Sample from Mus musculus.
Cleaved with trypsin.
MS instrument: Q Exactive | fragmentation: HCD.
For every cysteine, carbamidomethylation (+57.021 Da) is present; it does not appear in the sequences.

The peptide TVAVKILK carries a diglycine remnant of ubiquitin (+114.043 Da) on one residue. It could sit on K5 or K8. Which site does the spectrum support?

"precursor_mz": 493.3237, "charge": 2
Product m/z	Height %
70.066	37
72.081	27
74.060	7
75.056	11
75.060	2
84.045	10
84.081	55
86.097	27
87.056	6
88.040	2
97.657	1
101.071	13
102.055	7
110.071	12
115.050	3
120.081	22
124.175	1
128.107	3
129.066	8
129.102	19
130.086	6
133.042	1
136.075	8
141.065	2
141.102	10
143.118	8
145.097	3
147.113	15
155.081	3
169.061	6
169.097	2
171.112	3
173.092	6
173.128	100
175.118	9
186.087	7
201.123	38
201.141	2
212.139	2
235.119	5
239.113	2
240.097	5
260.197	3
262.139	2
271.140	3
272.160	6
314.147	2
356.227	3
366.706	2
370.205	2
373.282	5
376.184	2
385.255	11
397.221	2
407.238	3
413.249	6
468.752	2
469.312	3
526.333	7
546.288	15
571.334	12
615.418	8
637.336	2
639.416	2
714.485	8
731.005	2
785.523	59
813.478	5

The modification is located at K5, i.e. TVAVK[+114.0429]ILK. What is seen for y1+ at 147.113, y2+ at 260.197 and y3+ at 373.282 fits K5 and does not fit K8.

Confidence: 99%
Labelled peaks:
147.113	y1+
260.197	y2+
373.282	y3+
615.418	y4+
714.485	y5+
785.523	y6+
201.123	b2+
272.160	b3+
129.102	y1-H2O+
130.086	y1-NH3+
74.060	a1+
173.128	a2+
143.118	VA-CO internal
171.112	VA internal
356.227	K[+114.0429]I internal
413.249	AVK[+114.0429] internal
469.312	K[+114.0429]IL internal
526.333	AVK[+114.0429]I internal
72.081	immonium V
84.081	immonium K-NH3
86.097	immonium L/I